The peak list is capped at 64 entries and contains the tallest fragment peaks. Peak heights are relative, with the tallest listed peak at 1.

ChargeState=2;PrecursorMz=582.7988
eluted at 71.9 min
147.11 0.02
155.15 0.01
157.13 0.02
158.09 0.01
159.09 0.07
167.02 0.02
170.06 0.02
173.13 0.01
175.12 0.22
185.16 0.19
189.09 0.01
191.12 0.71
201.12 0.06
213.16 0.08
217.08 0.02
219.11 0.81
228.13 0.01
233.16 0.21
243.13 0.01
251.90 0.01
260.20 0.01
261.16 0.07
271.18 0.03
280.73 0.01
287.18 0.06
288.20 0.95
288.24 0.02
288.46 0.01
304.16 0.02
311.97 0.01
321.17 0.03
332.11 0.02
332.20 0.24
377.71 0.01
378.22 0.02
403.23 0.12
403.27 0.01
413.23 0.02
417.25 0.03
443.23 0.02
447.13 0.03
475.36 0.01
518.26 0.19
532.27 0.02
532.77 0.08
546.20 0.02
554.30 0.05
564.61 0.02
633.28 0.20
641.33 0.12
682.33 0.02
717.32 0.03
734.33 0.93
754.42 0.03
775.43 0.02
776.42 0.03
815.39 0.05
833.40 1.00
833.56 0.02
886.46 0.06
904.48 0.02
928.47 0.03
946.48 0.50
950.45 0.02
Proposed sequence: AFIVTDDDIR [almost certain, 99%]
Mods: none; Elemental formula: C51H81N13O18; Error: +0.7 ppm; Share of listed intensity explained: 86%; Bonds covered: 8 of 9; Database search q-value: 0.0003; Neutral mass: 1163.583 Da; Residues whose order the peaks leave open: A1-F2
What each peak is: 175.12 y1 | 288.20 y2 | 403.23 y3 | 518.26 y4 | 633.28 y5 | 734.33 y6 | 833.40 y7 | 946.48 y8 | 219.11 b2 | 332.20 b3 | 158.09 y1-17 | 271.18 y2-17 | 815.39 y7-18 | 928.47 y8-18 | 191.12 a2 | 173.13 internal VT-28 | 185.16 internal IV-28 | 189.09 internal TD-28 | 201.12 internal VT | 213.16 internal IV | 217.08 internal TD | 233.16 internal FI-28 | 261.16 internal FI | 332.11 internal TDD | 447.13 internal TDDD

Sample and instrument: Organism: Rattus norvegicus. Peptides were generated by digestion with trypsin. The instrument was Q Exactive, and the fragmentation method was HCD.